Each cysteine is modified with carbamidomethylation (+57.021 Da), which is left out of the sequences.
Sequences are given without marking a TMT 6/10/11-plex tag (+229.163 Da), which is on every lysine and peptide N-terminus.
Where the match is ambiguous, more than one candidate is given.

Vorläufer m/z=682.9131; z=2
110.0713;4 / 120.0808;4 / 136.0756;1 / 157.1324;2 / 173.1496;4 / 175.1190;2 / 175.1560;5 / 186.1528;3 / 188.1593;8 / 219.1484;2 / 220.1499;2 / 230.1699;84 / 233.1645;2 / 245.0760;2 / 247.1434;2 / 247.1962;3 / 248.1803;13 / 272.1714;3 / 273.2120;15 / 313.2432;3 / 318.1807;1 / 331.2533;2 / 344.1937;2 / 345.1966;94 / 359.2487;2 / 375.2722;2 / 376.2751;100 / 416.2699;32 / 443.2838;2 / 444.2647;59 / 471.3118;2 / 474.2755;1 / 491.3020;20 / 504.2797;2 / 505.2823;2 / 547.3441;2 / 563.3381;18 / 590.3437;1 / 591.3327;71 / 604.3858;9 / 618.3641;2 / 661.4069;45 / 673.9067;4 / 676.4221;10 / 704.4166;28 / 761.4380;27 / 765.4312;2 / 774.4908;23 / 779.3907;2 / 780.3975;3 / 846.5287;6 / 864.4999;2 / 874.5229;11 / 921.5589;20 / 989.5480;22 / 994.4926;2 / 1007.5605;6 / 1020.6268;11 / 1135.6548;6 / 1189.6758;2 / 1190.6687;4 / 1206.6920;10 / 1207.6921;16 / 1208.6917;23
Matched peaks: imm. F at 120.0808, VF-CO internal at 219.1484, cleaved tag at 230.1699, VF internal at 247.1434, FLG internal at 318.1807, b1 at 345.1966, y1-NH3 at 359.2487, y1 at 376.2751, a2 at 416.2699, b2 at 444.2647, y2-NH3 at 474.2755, y2 at 491.3020, a3 at 563.3381, b3 at 591.3327, y3 at 604.3858, y4 at 661.4069, precursor-H2O++ at 673.9067, a4 at 676.4221, b4 at 704.4166, b5 at 761.4380, y5 at 774.4908, a6 at 846.5287, b6 at 874.5229, y6 at 921.5589, b7 at 989.5480, y7 at 1020.6268
Proposed peptide: DVFLGLDK
Match confidence: firm
Modifications: only the fixed ones | Theoretical neutral mass: 1363.8117 Da | Bonds covered: 7 of 7 | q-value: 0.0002 | Residues whose order the peaks leave open: none

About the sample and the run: The digest was prepared with trypsin.